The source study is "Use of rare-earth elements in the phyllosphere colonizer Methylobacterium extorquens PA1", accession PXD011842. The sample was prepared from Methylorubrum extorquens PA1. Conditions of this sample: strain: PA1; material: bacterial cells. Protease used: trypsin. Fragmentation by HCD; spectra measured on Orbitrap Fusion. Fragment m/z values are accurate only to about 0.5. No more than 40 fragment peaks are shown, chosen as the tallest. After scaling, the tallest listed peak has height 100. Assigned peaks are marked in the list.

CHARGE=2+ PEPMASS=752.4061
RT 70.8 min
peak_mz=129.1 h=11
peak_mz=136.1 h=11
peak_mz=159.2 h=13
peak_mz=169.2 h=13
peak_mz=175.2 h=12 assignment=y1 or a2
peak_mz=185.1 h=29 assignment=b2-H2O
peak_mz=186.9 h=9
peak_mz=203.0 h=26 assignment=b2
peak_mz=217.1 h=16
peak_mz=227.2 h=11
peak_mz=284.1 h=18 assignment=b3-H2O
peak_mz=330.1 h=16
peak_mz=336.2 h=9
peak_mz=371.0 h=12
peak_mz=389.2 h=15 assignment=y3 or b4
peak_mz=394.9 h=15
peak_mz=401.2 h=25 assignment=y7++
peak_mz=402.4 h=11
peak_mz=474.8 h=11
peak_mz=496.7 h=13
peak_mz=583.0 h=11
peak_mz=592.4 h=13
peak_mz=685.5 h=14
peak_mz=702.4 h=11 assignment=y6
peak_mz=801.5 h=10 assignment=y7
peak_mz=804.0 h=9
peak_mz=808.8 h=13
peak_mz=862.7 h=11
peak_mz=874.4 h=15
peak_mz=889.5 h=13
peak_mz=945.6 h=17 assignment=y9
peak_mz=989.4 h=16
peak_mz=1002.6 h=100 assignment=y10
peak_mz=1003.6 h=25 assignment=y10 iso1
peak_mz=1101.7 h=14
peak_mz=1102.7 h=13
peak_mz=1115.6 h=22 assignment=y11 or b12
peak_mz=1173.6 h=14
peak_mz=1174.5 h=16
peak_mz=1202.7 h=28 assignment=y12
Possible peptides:
1. TTVSLGGSVEALVDR, probability 99%
Mods: none
Intensity explained: 49%
Backbone bonds with an ion: 6 of 14
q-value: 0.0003
Neutral mass: 1502.798 Da